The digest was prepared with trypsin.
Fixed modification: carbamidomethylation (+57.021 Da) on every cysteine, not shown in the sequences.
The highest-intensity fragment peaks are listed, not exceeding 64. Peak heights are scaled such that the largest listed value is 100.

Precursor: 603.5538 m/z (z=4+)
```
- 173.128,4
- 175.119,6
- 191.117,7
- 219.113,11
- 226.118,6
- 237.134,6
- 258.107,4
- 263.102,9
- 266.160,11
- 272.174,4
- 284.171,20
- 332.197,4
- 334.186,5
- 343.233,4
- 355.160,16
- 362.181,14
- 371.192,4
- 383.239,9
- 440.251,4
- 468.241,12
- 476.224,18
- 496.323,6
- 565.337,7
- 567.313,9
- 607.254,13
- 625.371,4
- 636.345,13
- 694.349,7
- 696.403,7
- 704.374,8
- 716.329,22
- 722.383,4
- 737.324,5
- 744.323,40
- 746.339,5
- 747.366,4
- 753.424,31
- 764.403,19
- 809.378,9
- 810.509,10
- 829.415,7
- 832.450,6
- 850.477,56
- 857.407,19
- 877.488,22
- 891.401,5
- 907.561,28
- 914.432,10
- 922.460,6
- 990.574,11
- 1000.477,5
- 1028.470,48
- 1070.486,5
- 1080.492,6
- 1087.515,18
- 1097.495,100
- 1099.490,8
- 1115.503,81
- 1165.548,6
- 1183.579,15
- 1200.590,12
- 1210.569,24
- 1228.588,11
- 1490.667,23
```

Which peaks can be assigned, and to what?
[(284.171, "y2 +HK"), (383.239, "y3 +V"), (496.323, "y4 +I"), (625.371, "y5 +E"), (696.403, "y6 +A"), (753.424, "y7 +G"), (850.477, "y8 +P"), (362.181, "b3 +[-17.0265]-QIH"), (476.224, "b4 +N"), (744.323, "b6 +MH"), (857.407, "b7 +I"), (914.432, "b8 +G"), (1028.470, "b9 +N"), (1115.503, "b10 +S"), (1228.588, "b11 +L"), (266.160, "y2-18"), (1097.495, "b10-18"), (1210.569, "b11-18"), (737.324, "b13-17^2+"), (334.186, "a3"), (716.329, "a6"), (829.415, "a7"), (1000.477, "a9"), (1087.515, "a10"), (1200.590, "a11"), (226.118, "internal APG"), (237.134, "internal VH"), (258.107, "internal GAE"), (263.102, "internal FD"), (355.160, "internal PGAE"), (371.192, "internal GAEI"), (468.241, "internal PGAEI"), (567.313, "internal PGAEIV")]

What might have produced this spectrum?
[-17.0265]-QIHNMHIGNSLFDAPGAEIVHK
Posterior probability: 99%

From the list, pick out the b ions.
b3, b4, b6, b7, b8, b9, b10 and b11.

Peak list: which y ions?
y2, y3, y4, y5, y6, y7 and y8.

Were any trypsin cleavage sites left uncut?
There are none.

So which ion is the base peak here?
The m/z 1097.495 peak is b10-18, meaning the first 10 residues (QIHNMHIGNS), charge 1+ after loss of water.